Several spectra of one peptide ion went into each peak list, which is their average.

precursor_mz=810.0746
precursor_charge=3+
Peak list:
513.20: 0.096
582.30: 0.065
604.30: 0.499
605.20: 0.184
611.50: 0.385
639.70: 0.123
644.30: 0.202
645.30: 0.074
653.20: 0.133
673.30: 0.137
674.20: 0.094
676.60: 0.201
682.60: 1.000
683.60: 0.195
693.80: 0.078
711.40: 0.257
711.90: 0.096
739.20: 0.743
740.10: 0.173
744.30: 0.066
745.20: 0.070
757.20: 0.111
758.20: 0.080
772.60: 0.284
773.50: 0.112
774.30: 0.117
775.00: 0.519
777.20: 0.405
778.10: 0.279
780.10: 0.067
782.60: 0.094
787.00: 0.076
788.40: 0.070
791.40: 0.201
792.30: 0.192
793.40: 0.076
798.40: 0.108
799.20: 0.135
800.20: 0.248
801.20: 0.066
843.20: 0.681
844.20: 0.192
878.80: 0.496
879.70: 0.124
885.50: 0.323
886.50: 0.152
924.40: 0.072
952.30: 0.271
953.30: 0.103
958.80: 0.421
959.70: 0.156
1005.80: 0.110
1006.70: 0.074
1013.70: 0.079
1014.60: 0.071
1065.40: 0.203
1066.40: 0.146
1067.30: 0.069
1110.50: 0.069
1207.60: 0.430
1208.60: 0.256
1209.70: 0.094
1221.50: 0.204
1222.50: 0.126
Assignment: Q[Gln->pyro-Glu]WSQC[Carbamidomethyl]AAHLRPPGAPAGLQPFR
P(correct): 0.99
Chemical formula: C109H162N34O28S; Calculated monoisotopic mass: 2427.2019 Da; Backbone bonds with an ion: 9 of 21; Order not fixed by the main ion series: Q1-Q4, A7-H8, P12-A14, A16-R22
Peak labels: 682.60 = y13^2+; 739.20 = y14^2+; 843.20 = y16^2+; 604.30 = y12^2+; 878.80 = y17^2+; 1207.60 = y12; 958.80 = y18^2+; 611.50 = b10^2+; 885.50 = y8; 772.60 = b14^2+; 952.30 = b8; 1208.60 = y12 13C; 1221.50 = b10; 1065.40 = b9; 886.50 = y8 13C; 1066.40 = b9 13C; 673.30 = b5 or y13-18^2+; 1222.50 = b10 13C; 953.30 = b8 13C; 513.20 = b4; 924.40 = a8; 788.40 = y7; 1110.50 = y11; 744.30 = b6

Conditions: Organism of origin: Rattus norvegicus. MS2 fragmentation method: CID. The fragment scans are low resolution (about ±0.5 m/z).